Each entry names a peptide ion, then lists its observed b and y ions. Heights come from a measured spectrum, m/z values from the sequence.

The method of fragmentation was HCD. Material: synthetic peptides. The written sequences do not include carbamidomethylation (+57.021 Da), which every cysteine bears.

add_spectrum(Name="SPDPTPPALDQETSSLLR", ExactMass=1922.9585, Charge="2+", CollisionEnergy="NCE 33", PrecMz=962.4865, mz_array=[713.880, 1426.754, 300.119, 1329.701, 933.500, 498.219, 665.354, 1048.527, 185.092, 1161.611, 397.172, 676.399, 1232.648, 175.119, 805.441, 812.931, 1527.801, 1624.854, 575.351], intensity_array=[100, 24, 12, 11, 9, 8, 7, 6, 5, 4, 3, 3, 3, 2, 2, 2, 2, 2, 1], ion=["y13 2+", "y13", "b3", "y12", "y8", "b5", "y12 2+", "y9", "b2", "y10", "b4", "y6", "y11", "y1", "y7", "y15 2+", "y14", "y15", "y5"])

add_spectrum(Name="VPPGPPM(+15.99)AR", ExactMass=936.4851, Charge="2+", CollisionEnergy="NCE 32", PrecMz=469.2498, mz_array=[419.716, 741.371, 371.189, 197.128, 644.318, 294.152, 587.297, 490.244, 838.424, 175.119, 322.663], intensity_array=[100, 75, 36, 20, 11, 9, 6, 3, 2, 1, 1], ion=["y8 2+", "y7", "y7 2+", "b2", "y6", "y5 2+", "y5", "y4", "y8", "y1", "y6 2+"])

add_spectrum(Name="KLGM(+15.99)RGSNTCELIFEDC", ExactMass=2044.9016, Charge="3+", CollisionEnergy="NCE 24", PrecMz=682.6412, mz_array=[682.326, 738.869, 294.075, 179.048, 876.924, 934.438, 812.403, 570.186, 423.118, 625.784], intensity_array=[100, 60, 37, 36, 32, 27, 20, 13, 6, 6], ion=["b12 2+", "b13 2+", "y2", "y1", "b15 2+", "b16 2+", "b14 2+", "y4", "y3", "b11 2+"])

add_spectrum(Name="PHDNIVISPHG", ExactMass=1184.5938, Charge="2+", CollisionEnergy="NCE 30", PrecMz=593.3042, mz_array=[544.778, 235.119, 310.151, 213.098, 951.489, 397.183, 609.336, 577.273, 876.457, 676.341, 510.267, 789.425, 555.788, 350.146, 836.462, 464.189, 722.420, 1088.548, 438.732, 973.510], intensity_array=[100, 88, 69, 49, 47, 39, 28, 27, 27, 23, 21, 19, 15, 13, 12, 11, 8, 6, 4, 4], ion=["y10 2+", "b2", "y3", "y2", "y9", "y4", "y6", "b5", "b8", "b6", "y5", "b7", "b10 2+", "b3", "y8", "b4", "y7", "y10", "b8 2+", "b9"])

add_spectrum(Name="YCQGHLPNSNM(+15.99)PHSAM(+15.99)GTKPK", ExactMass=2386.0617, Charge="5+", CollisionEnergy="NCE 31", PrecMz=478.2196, mz_array=[244.166, 646.240, 535.277, 543.589, 323.624, 766.353, 709.332, 530.330, 147.113, 324.101, 814.880, 486.750, 835.434, 665.816, 759.324, 608.794, 418.221, 372.261, 380.166, 511.238, 1069.546, 748.402, 473.224, 509.181, 473.308, 547.230, 645.977, 972.493, 357.187, 485.714, 581.284, 586.251, 715.308, 871.422], intensity_array=[100, 63, 50, 49, 47, 29, 28, 25, 23, 21, 20, 19, 18, 15, 15, 14, 12, 11, 9, 9, 9, 8, 7, 7, 4, 4, 4, 4, 3, 3, 3, 3, 3, 3], ion=["y2", "b5", "y10 2+", "y15 3+", "b5 2+", "y14 2+", "y13 2+", "y5", "y1", "b2", "y15 2+", "y9 2+", "y8", "y12 2+", "b6", "y11 2+", "y8 2+", "y3", "b6 2+", "y14 3+", "y10", "y7", "y13 3+", "b4", "y4", "b14 3+", "y18 3+", "y9", "y10 3+", "b8 2+", "y16 3+", "b10 2+", "b19 3+", "y16 2+"])

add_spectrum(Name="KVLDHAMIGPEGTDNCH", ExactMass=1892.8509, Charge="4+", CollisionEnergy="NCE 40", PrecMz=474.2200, mz_array=[156.077, 332.692, 297.174, 545.177, 316.107, 483.265, 398.213, 430.150, 664.378, 795.418, 593.341, 456.282, 703.246, 646.225, 454.755, 965.524, 228.171, 323.616, 352.127, 675.348, 908.502, 341.255, 531.792, 832.289], intensity_array=[100, 35, 29, 25, 24, 21, 18, 17, 15, 13, 12, 7, 7, 5, 3, 3, 2, 2, 2, 2, 2, 1, 1, 1], ion=["y1", "b6 2+", "b5 2+", "y4", "y2", "b9 2+", "b7 2+", "y3", "b6", "b7", "b5", "b4", "y6", "y5", "b8 2+", "b9", "b2", "y5 2+", "y6 2+", "b13 2+", "b8", "b3", "b10 2+", "y7"])

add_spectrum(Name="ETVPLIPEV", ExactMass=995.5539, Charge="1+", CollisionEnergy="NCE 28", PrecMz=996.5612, mz_array=[344.182, 540.303, 653.387, 667.403, 457.266, 330.166, 427.219, 231.098, 247.129, 766.471, 879.482], intensity_array=[100, 35, 31, 29, 14, 10, 10, 2, 2, 2, 2], ion=["y3", "b5", "b6", "y6", "y4", "b3", "b4", "b2", "y2", "y7", "b8"])

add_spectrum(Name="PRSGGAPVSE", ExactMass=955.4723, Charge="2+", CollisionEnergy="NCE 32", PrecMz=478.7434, mz_array=[526.273, 235.092, 722.394, 312.167, 148.060, 431.214, 809.426, 405.217, 361.701, 623.326, 254.161, 263.640, 455.236], intensity_array=[100, 84, 77, 71, 41, 8, 8, 6, 4, 4, 3, 3, 3], ion=["b6", "y2", "b8", "b7 2+", "y1", "y4", "b9", "b9 2+", "b8 2+", "b7", "b2", "b6 2+", "b5"])

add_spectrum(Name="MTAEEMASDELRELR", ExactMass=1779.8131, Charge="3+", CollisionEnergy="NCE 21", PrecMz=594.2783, mz_array=[774.870, 825.394, 739.351, 233.095, 674.830, 610.309, 544.788, 509.270, 433.175, 562.218, 288.203], intensity_array=[100, 45, 25, 22, 22, 17, 8, 5, 3, 3, 2], ion=["y13 2+", "y14 2+", "y12 2+", "b2", "y11 2+", "y10 2+", "y9 2+", "y8 2+", "b4", "b5", "y2"])

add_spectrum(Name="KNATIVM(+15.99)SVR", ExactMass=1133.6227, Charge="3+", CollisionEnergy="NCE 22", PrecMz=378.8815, mz_array=[508.255, 528.314, 361.219, 304.165, 607.323, 415.230, 627.382, 254.631, 175.119, 274.187, 314.195, 243.145, 387.713, 360.707], intensity_array=[100, 96, 50, 25, 22, 21, 21, 8, 5, 4, 4, 2, 2, 1], ion=["y4", "b5", "y3", "y5 2+", "y5", "b4", "b6", "y4 2+", "y1", "y2", "b6 2+", "b2", "b7 2+", "y6 2+"])